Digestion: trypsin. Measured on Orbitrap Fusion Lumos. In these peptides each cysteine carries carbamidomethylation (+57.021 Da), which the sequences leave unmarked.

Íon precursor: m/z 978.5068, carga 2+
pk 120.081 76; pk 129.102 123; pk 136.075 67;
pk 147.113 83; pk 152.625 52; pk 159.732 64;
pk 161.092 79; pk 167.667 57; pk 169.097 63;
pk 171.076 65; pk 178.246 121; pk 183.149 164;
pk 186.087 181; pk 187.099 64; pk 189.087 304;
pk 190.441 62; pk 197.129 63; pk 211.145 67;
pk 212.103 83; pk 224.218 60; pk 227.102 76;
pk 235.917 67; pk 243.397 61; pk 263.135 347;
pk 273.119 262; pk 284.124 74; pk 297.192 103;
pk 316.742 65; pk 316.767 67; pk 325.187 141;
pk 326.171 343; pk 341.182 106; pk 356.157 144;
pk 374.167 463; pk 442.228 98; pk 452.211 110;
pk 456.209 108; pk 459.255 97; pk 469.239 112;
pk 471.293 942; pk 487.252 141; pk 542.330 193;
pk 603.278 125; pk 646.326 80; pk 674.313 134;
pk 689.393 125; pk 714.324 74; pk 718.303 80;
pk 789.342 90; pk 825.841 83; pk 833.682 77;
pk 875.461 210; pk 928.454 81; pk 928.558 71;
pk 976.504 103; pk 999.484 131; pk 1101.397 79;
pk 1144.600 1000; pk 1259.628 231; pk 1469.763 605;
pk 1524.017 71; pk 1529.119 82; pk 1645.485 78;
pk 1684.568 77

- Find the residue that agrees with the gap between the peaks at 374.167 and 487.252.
  A gap of 113.085 fits leucine or isoleucine (L/I), residue mass 113.084.

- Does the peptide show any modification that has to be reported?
  No modifications to list.

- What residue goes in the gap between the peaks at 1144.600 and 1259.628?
  Subtraction gives 115.028, which matches the residue mass of aspartate (D) (115.027).

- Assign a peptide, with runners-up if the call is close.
  TSGQLPIDPATGEFAPGGIK
How sure: 0.99

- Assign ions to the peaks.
  y12 1144.600
y5 471.293
y15 1469.763
b4 374.167
internal PID 326.171
b2 189.087
internal SGQ 273.119
y13 1259.628
y9 875.461
y6 542.330
internal GQ 186.087
internal LP-CO 183.149
b4-H2O 356.157
internal PGGI 325.187
b5 487.252
y7 689.393
internal PATGEF 603.278
y1-H2O 129.102
b5-H2O 469.239
internal PATGE 456.209
y10 976.504
a5 459.255
y1 147.113
internal PGG 212.103
a2 161.092
imm(F) 120.081
internal DPA 284.124
internal LP 211.145
b2-H2O 171.076
internal PA 169.097